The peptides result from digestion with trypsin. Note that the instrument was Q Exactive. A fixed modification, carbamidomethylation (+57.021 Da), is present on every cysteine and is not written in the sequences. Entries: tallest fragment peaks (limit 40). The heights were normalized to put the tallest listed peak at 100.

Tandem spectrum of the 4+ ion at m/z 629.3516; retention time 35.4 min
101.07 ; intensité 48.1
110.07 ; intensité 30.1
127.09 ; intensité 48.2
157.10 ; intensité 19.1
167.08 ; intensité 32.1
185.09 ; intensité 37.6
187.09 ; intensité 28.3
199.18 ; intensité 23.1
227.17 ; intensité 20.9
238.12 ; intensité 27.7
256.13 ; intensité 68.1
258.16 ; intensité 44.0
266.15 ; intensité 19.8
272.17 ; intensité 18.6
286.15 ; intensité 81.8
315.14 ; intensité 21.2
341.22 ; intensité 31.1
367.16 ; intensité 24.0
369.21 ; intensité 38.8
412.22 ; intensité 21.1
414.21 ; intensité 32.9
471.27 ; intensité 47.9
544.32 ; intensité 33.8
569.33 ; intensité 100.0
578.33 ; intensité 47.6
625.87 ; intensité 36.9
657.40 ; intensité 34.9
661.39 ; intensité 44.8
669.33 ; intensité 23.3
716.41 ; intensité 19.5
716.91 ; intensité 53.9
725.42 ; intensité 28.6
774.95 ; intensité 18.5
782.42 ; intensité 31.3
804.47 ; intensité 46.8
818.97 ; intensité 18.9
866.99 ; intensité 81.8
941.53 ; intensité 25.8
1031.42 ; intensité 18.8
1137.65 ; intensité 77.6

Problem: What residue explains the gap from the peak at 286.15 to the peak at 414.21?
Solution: The step is 128.06; glutamine (Q) has residue mass 128.06 and matches it.

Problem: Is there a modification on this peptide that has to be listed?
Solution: The answer is no.

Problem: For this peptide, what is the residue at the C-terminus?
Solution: Arginine, written R.

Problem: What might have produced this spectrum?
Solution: VWQPSALPSVQALPVHFISGKPR
Confidence: 99%

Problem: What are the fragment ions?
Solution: imm Q 101.07, imm H 110.07, internal PS-28 157.10, internal PS-18 167.08, internal PS 185.09, internal PSA-18 238.12, internal PSA 256.13, a2 258.16, y2 272.17, b2 286.15, internal WQ 315.14, internal PSAL 369.21, internal PSVQ 412.22, b3 414.21, y8^2 471.27, y5 544.32, y10^2 569.33, y16^3 578.33, y11^2 625.87, y6 657.40, y12^2 661.39, b6 669.33, y13-18^2 716.41, y13-17^2 716.91, y13^2 725.42, y14^2 774.95, b7 782.42, y7 804.47, y16^2 866.99, y8 941.53, y10 1137.65